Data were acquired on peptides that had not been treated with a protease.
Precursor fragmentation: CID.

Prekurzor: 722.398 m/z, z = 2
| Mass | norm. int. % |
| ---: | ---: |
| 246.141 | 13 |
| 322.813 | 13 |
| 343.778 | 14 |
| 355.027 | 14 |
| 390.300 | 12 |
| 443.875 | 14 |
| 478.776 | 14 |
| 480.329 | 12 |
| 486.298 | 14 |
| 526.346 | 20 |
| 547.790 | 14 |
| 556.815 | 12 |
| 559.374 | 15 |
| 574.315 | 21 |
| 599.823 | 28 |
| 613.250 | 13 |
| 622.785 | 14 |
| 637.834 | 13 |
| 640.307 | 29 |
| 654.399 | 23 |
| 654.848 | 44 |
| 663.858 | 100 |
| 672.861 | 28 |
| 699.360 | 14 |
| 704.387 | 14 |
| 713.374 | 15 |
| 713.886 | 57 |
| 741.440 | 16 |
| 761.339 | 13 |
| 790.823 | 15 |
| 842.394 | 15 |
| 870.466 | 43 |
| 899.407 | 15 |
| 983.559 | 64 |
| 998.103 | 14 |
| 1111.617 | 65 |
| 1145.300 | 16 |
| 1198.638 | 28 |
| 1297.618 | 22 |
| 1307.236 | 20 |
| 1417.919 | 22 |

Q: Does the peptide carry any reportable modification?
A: No.

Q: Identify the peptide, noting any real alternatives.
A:
* RLKQQSELQSQV [high]

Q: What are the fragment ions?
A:
  663.858 b(11)^2
  1111.617 b(9)
  983.559 b(8)
  713.886 precursor-NH3^2
  654.848 b(11)-H2O^2
  870.466 b(7)
  1198.638 b(10)
  599.823 b(10)^2
  654.399 b(5)
  574.315 y(5)
  526.346 b(4)
  741.440 b(6)
  713.374 precursor-H2O^2
  547.790 b(9)-NH3^2
  246.141 y(2)

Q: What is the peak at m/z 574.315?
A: m/z 574.315 is identified as y(5), representing the last 5 residues (LQSQV), charge 1+.

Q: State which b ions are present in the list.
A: b4, b5, b6, b7, b8, b9, b10 and b11.